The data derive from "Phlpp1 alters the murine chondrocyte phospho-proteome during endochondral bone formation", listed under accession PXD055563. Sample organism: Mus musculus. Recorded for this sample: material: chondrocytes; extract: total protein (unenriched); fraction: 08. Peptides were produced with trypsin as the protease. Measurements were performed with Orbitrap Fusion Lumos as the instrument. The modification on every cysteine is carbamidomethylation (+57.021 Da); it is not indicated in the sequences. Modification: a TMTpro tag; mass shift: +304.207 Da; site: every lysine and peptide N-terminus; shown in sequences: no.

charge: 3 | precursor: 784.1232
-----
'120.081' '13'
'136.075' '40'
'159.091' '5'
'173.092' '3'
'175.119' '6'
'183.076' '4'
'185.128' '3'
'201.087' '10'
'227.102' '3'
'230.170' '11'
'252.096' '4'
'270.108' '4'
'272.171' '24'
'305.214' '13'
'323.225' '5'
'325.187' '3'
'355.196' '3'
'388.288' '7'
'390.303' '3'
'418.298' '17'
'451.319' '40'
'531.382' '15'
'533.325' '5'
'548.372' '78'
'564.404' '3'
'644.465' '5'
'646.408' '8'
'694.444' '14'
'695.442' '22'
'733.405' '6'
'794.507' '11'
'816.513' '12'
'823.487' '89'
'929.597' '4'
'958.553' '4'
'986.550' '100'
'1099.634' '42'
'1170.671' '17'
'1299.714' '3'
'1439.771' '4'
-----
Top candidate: ILYEYLAEASVVFPK (99%)
Mods: only the fixed ones; Molecular formula: C101[13C]14H178N18[15N]4O29; Calculated monoisotopic mass: 2349.3481 Da; Mass error: -0.1 ppm; Bond coverage: 12 of 14; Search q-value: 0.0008; From protein: Neurofibromin (Nf1, Q04690); Organism: Mus musculus
Assignments: 120.081 (F immonium); 136.075 (Y immonium); 173.092 (internal-AE-CO); 183.076 (internal-AE-H2O); 185.128 (internal-LA); 201.087 (internal-AE); 305.214 (whole tag); 390.303 (a1); 418.298 (b1); 451.319 (y1); 531.382 (b2); 548.372 (y2); 694.444 (b3); 695.442 (y3); 794.507 (y4); 823.487 (b4); 958.553 (a5); 986.550 (b5); 1099.634 (b6); 1170.671 (b7); 1299.714 (b8); 1439.771 (b10-H2O)